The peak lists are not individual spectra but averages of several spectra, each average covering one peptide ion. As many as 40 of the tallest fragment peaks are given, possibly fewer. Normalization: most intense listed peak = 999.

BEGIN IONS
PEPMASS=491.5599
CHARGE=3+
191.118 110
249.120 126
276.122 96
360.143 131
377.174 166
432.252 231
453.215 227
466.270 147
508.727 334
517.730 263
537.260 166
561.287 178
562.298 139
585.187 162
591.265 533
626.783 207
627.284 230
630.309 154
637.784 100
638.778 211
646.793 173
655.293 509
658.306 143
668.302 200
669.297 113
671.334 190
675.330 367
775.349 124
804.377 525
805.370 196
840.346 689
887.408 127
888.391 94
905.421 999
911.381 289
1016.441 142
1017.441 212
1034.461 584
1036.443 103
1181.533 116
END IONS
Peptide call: YGAFETENEKER
Match probability: 99%
Modified residues: none | Elemental formula: C63H93N17O24 | Monoisotopic mass: 1471.6579 Da | Explained intensity: 66% | Bonds covered: 9 of 11 | Residues the ladder does not order: K10-R12
Ion assignments: 432.252 is y3+ | 561.287 is y4+ | 675.330 is y5+ | 804.377 is y6+ | 905.421 is y7+ | 453.215 is y7++ | 1034.461 is y8+ | 517.730 is y8++ | 1181.533 is y9+ | 591.265 is y9++ | 626.783 is y10++ | 655.293 is y11++ | 669.297 is b6+ | 658.306 is y5-NH3+ | 887.408 is y7-H2O+ | 888.391 is y7-NH3+ | 1016.441 is y8-H2O+ | 1017.441 is y8-NH3+ | 508.727 is y8-H2O++ | 646.793 is y11-NH3++ | 627.284 is y10++ 13C | 805.370 is y6+ 13C

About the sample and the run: Material from Zea mays was analysed. The method of fragmentation was CID.